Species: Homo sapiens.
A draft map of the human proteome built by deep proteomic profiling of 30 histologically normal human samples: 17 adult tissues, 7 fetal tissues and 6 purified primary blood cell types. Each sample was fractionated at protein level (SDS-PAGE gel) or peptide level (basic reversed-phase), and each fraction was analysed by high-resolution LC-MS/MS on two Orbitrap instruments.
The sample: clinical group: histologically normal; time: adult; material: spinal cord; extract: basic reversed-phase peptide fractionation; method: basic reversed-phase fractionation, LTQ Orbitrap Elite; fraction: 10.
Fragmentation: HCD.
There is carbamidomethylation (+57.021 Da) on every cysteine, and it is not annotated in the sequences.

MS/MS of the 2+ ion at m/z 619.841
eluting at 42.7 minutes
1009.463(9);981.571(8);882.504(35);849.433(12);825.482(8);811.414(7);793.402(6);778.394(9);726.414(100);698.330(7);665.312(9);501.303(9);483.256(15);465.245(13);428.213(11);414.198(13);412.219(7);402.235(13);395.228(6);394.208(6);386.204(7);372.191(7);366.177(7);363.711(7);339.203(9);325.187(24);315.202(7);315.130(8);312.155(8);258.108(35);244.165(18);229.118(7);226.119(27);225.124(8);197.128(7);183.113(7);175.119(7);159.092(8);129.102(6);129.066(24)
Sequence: GAEVGVPQVSAPK [99%]
Elemental formula: C54H91N15O18; Theoretical neutral mass: 1237.6667 Da; Matched intensity: 70%; Bonds covered: 9 of 12; Protein match: Periaxin (PRX, Q9BXM0); Location: 243-255; Neutral mass: 1237.667 Da; Residues the ladder does not order: G1-A2, P7-Q8, P12-K13
Labelled peaks: 129.066 b2; 129.102 y1-H2O; 197.128 int(VP); 226.119 int(PQ); 229.118 int(EV); 244.165 y2; 258.108 b3; 315.202 y3; 325.187 int(VPQ); 363.711 y7++; 386.204 a5; 402.235 y4; 412.219 int(PQVS); 414.198 b5; 483.256 int(PQVSA); 501.303 y5; 726.414 y7; 825.482 y8; 882.504 y9; 981.571 y10